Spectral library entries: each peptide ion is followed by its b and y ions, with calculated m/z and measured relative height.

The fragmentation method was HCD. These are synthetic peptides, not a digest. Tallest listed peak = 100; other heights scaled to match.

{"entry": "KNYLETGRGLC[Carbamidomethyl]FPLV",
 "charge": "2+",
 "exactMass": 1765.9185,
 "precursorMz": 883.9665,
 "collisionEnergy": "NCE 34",
 "peaks": {"118.086": [5, "y1"], "231.170": [28, "y2"], "243.145": [24, "b2"], "328.223": [100, "y3"], "406.208": [20, "b3"], "475.292": [20, "y4"], "519.293": [10, "b4"], "566.809": [6, "b10²⁺"], "624.824": [2, "y11²⁺"], "646.824": [39, "b11²⁺"], "648.335": [8, "b5"], "681.366": [4, "y12²⁺"], "720.359": [42, "b12²⁺"], "749.383": [5, "b6"], "768.885": [30, "b13²⁺"], "825.427": [18, "b14²⁺"], "961.529": [3, "y8"], "962.505": [5, "b8"], "1018.550": [22, "y9"], "1019.527": [8, "b9"], "1119.598": [44, "y10"], "1132.611": [13, "b10"], "1248.641": [47, "y11"], "1292.642": [6, "b11"], "1361.725": [26, "y12"], "1439.710": [12, "b12"], "1524.788": [6, "y13"]}}

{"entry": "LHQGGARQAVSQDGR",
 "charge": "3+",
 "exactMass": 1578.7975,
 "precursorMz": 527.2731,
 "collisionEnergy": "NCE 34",
 "peaks": {"175.119": [2, "y1"], "232.140": [22, "y2"], "251.150": [35, "b2"], "379.209": [6, "b3"], "562.258": [6, "y5"], "572.794": [3, "y11²⁺"], "601.305": [35, "y12²⁺"], "661.326": [3, "y6"], "665.335": [100, "y13²⁺"], "732.363": [2, "y7"], "733.864": [8, "y14²⁺"]}}

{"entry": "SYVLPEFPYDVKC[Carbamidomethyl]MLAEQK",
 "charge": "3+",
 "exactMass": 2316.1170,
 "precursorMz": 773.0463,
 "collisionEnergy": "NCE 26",
 "peaks": {"147.113": [2, "y1"], "251.103": [23, "b2"], "275.171": [2, "y2"], "350.171": [32, "b3"], "404.214": [1, "y3"], "463.255": [5, "b4"], "475.251": [1, "y4"], "741.360": [8, "y12²⁺"], "814.894": [12, "y13²⁺"], "879.406": [5, "y7"], "879.415": [5, "y14²⁺"], "927.942": [100, "y15²⁺"], "984.484": [26, "y16²⁺"], "1007.501": [3, "y8"], "1034.018": [11, "y17²⁺"], "1106.570": [2, "y9"], "1481.713": [5, "y12"]}}

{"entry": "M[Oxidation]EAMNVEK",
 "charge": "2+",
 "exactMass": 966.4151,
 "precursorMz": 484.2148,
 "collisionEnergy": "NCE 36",
 "peaks": {"147.113": [100, "y1"], "276.155": [68, "y2"], "277.085": [43, "b2"], "348.122": [40, "b3"], "375.224": [42, "y3"], "479.163": [8, "b4"], "489.267": [55, "y4"], "593.206": [9, "b5"], "620.307": [61, "y5"], "691.344": [78, "y6"], "820.387": [22, "y7"]}}